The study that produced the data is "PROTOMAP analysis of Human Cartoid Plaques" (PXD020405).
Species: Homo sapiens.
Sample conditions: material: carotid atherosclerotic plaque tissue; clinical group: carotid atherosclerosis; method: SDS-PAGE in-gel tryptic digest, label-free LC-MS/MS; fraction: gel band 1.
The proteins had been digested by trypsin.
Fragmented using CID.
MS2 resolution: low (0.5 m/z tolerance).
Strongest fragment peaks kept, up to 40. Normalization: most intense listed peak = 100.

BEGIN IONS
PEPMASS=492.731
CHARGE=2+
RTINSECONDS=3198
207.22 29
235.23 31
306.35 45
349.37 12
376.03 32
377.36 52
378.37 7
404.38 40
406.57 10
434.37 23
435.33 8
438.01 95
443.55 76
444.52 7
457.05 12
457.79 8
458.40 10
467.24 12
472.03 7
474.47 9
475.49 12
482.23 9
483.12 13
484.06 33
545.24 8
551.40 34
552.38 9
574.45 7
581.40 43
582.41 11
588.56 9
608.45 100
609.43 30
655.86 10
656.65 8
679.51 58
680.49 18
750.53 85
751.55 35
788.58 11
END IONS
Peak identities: y3+ +GD[+57.0215]R (404.38), y4+ +F (551.40), y5+ +G (608.45), y6+ +A (679.51), y7+ +A (750.53), y7++ (376.03), b2+ +AY (235.23), b3+ +A (306.35), b4+ +A (377.36), b5+ +G (434.37), b6+ +F (581.40), a2+ (207.22), a4+ (349.37), parent-H2O++ (484.06), b4+ 13C (378.37), b5+ 13C (435.33), y4+ 13C (552.38), b6+ 13C (582.41), y5+ 13C (609.43), y6+ 13C (680.49), y7+ 13C (751.55)
Putative peptide: AYAAGFGD[+57.0215]R
Confidence in the match: more likely than not, 70%
Precursor neutral mass: 983.447 Da